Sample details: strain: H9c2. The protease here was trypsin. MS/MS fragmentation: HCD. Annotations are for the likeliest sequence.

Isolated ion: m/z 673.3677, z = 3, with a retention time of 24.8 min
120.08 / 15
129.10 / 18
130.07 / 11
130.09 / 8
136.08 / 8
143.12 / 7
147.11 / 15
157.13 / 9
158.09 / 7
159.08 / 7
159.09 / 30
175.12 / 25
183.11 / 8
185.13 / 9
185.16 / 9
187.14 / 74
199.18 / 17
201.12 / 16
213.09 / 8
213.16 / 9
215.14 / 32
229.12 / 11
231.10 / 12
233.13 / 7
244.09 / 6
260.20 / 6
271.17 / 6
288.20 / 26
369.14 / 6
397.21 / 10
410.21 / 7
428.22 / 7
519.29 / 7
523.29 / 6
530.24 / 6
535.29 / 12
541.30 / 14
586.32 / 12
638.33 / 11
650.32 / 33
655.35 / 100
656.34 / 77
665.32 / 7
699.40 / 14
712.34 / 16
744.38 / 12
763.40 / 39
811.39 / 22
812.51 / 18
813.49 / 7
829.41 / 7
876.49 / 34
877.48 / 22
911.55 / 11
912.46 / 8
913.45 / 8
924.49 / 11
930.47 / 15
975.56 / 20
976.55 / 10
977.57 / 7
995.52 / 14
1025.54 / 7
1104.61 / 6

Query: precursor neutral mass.
2017.081 Da. Working: subtract the proton mass 1.00728 from the m/z, then multiply by 3.

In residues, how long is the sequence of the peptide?
A total of 17 residues.

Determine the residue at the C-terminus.
Lysine, i.e. K.

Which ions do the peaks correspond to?
mz,ion
129.10,y(1)-H2O
130.09,y(1)-NH3
147.11,y(1)
159.09,immonium W
187.14,a(2)
215.14,b(2)
260.20,y(2)
535.29,y(4)
586.32,y(5)-CH4SO
650.32,y(5)
699.40,y(6)-CH4SO
744.38,b(7)
763.40,y(6)
876.49,y(7)
930.47,b(8)
975.56,y(8)
1025.54,b(9)-H2O

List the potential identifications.
TITELADWLVLIDQM(+15.99)LK, very high

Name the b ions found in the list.
b2, b7 and b8.

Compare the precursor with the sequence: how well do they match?
We calculate m/z 673.3675, so the error is +0.3 ppm.

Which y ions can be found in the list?
y1, y2, y4, y5, y6, y7 and y8.